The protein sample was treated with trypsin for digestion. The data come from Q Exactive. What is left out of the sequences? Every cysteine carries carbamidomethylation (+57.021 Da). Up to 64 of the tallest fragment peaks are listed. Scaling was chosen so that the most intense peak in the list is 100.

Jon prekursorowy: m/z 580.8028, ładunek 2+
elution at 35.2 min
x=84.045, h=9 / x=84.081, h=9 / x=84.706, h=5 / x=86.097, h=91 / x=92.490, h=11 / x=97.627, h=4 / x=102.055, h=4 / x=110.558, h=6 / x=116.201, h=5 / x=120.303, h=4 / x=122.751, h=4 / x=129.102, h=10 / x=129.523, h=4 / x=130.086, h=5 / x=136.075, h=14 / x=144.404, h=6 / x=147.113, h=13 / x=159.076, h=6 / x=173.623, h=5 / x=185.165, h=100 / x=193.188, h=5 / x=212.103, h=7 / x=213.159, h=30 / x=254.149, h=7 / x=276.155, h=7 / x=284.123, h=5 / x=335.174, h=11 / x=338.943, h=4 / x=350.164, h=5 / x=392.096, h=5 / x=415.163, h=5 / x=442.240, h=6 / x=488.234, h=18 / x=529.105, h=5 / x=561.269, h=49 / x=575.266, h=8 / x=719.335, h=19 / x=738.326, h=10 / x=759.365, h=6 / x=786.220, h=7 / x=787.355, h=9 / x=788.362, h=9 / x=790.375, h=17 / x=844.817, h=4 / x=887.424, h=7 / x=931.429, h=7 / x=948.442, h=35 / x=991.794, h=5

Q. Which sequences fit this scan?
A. VLGTAGTPEGMK (high)

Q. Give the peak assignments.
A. 84.045 = immonium E-18 | 84.081 = immonium K-17 | 86.097 = immonium L/I | 102.055 = immonium E | 129.102 = y1-18 | 130.086 = y1-17 | 147.113 = y1 | 159.076 = internal-GT | 185.165 = a2 | 213.159 = b2 | 284.123 = internal-PEG | 335.174 = y3 | 415.163 = internal-PEGM | 561.269 = y5 | 719.335 = y7 | 790.375 = y8 | 948.442 = y10
Probable second peptide in the scan: TSRPESEVIYSPDEK, charge 3, m/z 579.62; its peaks: 276.155 = y2 | 442.240 = b4 | 488.234 = y4 | 575.266 = y5 | 738.326 = y6 | 787.355 = b7